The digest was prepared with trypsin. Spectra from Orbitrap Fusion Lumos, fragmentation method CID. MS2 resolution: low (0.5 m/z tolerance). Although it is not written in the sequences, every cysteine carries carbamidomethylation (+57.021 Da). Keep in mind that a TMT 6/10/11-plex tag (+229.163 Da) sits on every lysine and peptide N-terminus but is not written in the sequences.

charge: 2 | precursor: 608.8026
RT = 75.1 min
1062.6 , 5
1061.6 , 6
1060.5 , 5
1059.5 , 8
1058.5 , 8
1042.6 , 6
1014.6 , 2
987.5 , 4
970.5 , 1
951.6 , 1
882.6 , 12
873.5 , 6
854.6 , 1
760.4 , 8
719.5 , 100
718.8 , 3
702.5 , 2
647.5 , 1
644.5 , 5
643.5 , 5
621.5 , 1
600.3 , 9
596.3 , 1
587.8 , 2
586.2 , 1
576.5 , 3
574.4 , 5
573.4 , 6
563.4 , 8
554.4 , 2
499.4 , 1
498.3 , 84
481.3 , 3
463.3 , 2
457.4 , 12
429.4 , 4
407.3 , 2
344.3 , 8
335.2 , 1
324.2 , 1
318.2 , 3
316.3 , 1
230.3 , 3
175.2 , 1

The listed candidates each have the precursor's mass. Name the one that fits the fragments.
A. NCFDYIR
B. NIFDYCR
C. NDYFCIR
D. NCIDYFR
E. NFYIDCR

B, that is, NIFDYCR.

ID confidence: very strong
Fragment ions: 175.2: y1; 316.3: a1; 318.2: y2-NH3; 335.2: y2; 344.3: b1; 429.4: a2; 457.4: b2; 481.3: y3-NH3; 498.3: y3; 499.4: y3 M+1; 576.5: a3; 719.5: b4; 760.4: y5; 873.5: y6; 882.6: b5; 1042.6: b6